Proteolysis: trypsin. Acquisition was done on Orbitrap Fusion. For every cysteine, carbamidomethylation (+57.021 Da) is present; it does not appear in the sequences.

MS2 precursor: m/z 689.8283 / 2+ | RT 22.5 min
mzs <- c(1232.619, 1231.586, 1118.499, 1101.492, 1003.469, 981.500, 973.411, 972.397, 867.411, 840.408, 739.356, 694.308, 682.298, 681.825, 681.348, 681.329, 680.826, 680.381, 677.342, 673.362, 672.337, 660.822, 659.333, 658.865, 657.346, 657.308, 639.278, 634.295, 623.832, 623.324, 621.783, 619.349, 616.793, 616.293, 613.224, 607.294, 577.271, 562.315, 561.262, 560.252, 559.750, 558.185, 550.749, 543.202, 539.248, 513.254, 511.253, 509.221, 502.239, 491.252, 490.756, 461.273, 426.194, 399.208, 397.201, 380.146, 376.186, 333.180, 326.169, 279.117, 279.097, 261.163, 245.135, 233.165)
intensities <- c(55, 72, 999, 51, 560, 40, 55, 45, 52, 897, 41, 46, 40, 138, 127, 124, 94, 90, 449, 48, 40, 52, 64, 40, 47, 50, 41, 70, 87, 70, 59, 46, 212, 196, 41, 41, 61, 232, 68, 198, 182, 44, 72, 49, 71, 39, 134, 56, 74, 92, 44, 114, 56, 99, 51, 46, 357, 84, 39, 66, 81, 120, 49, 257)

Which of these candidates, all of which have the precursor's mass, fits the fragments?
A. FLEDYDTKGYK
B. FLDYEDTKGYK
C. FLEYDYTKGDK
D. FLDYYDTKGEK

D
Matches among the b and y ions: 5 for A, 10 for B, 5 for C and 14 for D.

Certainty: confident, 99%
Identified fragments: 1118.499 y9; 840.408 y7; 1003.469 y8; 677.342 y6; 376.186 b3; 233.165 a2; 562.315 y5; 616.793 y10²⁺ M+1; 560.252 y9²⁺ M+1; 616.293 y10²⁺; 559.750 y9²⁺; 681.825 prec-NH3²⁺ M+1; 511.253 a4; 681.329 prec-NH3²⁺; 261.163 b2; 461.273 y4; 680.826 prec-H2O²⁺; 333.180 y3; 279.097 internal-DY; 502.239 y8²⁺; 1231.586 y10; 550.749 y9-H2O²⁺; 539.248 b4; 659.333 y6-H2O; 1101.492 y9-NH3; 380.146 internal-YDT; 607.294 y10-H2O²⁺